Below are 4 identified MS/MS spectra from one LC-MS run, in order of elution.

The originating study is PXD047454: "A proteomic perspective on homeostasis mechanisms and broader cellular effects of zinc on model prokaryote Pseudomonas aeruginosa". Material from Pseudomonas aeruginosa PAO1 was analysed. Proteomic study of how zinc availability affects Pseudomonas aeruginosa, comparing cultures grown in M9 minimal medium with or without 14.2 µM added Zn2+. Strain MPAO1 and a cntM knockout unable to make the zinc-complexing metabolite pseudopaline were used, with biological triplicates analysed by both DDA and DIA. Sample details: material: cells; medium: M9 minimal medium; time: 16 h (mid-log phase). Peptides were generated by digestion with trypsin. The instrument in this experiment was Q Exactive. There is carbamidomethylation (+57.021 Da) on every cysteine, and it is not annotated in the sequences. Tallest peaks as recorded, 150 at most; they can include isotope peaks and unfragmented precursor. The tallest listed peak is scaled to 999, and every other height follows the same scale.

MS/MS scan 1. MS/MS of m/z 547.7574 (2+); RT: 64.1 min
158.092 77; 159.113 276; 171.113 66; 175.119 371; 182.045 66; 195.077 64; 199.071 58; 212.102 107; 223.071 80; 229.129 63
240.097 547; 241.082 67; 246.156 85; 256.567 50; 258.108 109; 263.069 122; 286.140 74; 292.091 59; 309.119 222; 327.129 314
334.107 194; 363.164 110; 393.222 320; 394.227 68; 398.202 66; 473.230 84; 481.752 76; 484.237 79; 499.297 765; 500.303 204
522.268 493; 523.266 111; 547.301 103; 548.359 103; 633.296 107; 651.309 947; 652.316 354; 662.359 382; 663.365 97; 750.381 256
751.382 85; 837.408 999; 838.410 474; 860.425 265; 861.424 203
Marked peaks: 175.119 y1+, 246.156 y2+, 393.222 y3+, 522.268 y4+, 651.309 y5+, 750.381 y6+, 837.408 y7+, 258.108 b2+, 158.092 y1-NH3+, 229.129 y2-NH3+, 633.296 y5-H2O+, 240.097 b2-H2O+, 241.082 b2-NH3+, 327.129 b3-H2O+, 394.227 y3+ iso1, 523.266 y4+ iso1, 652.316 y5+ iso1, 751.382 y6+ iso1, 838.410 y7+ iso1
Interpretation: EQSVEEFAR (0.99)
Matched intensity: 60%
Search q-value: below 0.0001
Measured neutral mass: 1093.500 Da

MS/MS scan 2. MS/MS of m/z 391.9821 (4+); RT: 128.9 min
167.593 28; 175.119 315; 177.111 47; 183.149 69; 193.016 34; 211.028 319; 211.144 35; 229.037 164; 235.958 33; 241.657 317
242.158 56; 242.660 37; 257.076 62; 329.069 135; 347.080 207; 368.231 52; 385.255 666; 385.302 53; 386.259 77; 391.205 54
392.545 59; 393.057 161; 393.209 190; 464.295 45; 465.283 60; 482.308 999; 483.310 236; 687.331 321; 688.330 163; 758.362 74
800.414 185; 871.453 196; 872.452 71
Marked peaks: 175.119 y1+, 385.255 y3+, 482.308 y4+, 241.657 y4++, 687.331 b7+, 800.414 b8+, 871.453 b9+, 368.231 y3-NH3+, 464.295 y4-H2O+, 465.283 y4-NH3+, 183.149 internal-PI-CO, 211.144 internal-PI, 242.158 y4++ iso1, 242.660 y4++ iso2, 386.259 y3+ iso1, 483.310 y4+ iso1, 688.330 b7+ iso1, 872.452 b9+ iso1
Interpretation: ASGKDEVIALVPPIR (0.90)
Matched intensity: 71%
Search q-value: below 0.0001
Measured neutral mass: 1563.899 Da

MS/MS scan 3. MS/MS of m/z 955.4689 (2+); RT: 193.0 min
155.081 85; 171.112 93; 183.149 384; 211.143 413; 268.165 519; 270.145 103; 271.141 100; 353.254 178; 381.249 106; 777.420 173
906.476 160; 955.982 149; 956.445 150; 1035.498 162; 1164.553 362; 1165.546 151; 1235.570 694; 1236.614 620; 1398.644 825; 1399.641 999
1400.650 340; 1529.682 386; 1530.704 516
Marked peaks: 777.420 y7+, 906.476 y8+, 1035.498 y9+, 1164.553 y10+, 1235.570 y11+, 1398.644 y12+, 1529.682 y13+, 171.112 b2+, 268.165 b3+, 381.249 b4+, 353.254 a4+, 155.081 internal-GP, 183.149 internal-PL-CO, 211.143 internal-PL, 1399.641 y12+ iso1, 1400.650 y12+ iso2
Interpretation: LGPLMYAEEEGEVFLGR (0.99)
Matched intensity: 77%
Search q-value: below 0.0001
Measured neutral mass: 1908.923 Da

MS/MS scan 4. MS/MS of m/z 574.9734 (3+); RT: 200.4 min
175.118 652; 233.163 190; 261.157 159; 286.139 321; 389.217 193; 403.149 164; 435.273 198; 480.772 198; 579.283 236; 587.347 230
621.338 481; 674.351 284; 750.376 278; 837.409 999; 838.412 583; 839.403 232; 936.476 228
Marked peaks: 175.118 y1+, 435.273 y3+, 621.338 y5+, 750.376 y6+, 837.409 y7+, 936.476 y8+, 286.139 b3+, 674.351 b6+, 233.163 internal-LF-CO, 261.157 internal-LF, 389.217 internal-LFQ, 403.149 internal-SEAD, 838.412 y7+ iso1
Interpretation: IGDLFQLVSEADFIR (0.99)
Matched intensity: 84%
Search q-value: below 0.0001
Measured neutral mass: 1721.898 Da